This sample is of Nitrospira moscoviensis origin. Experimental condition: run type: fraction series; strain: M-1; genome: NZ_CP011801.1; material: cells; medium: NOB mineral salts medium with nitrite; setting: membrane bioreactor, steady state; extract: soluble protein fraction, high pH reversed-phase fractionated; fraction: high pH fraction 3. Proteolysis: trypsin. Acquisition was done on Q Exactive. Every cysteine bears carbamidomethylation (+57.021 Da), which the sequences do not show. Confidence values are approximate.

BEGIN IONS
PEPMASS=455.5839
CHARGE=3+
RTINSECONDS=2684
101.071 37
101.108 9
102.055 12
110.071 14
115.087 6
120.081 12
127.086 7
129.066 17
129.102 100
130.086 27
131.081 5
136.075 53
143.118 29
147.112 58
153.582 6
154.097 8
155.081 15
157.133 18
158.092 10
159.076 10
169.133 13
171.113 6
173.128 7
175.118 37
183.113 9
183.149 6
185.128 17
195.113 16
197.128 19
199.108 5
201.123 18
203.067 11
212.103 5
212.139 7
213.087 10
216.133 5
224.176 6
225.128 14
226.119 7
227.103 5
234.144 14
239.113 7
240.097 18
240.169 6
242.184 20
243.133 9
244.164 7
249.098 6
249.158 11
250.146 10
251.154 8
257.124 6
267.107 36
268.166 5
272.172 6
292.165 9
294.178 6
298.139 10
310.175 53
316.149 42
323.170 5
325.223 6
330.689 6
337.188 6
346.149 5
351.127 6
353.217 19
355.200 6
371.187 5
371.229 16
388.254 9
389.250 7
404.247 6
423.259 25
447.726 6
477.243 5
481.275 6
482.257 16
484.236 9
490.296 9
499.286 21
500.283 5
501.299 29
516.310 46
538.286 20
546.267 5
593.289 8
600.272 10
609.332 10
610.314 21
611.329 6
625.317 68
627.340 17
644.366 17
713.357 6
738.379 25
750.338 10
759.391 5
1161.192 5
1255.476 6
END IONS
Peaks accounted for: immonium Q (101.071), a1 (101.108), immonium E (102.055), y1-H2O (129.102), y1-NH3 (130.086), immonium Y (136.075), y1 (147.112), b2-H2O (224.176), b2 (242.184), b4++ (250.146), y2-H2O (292.165), LSD-H2O internal (298.139), y2 (310.175), LSD internal (316.149), b3-H2O (353.217), b3 (371.229), y3 (423.259), b4-H2O (481.275), b4-NH3 (482.257), b4 (499.286), y4 (538.286), b5-H2O (609.332), b5-NH3 (610.314), y5 (625.317), b5 (627.340)
Proposed peptide: KLEQQLSDLYK
Confidence in the match: 99%
Modified residues: none | Molecular formula: C61H101N15O20 | Matched intensity: 46% | Source protein: Uncharacterized protein (NITMOv2_1328, A0A0K2G9V9) | Protein positions: 45-55 | Protein's organism: Nitrospira moscoviensis | Order not fixed by the main ion series: K1-L2
Apparently also in the isolation window: HEPISADLPGLSK (3+, m/z 455.24): y2 (234.144), b2 (267.107), y4 (404.247), b4 (477.243), y5 (501.299), b7 (750.338)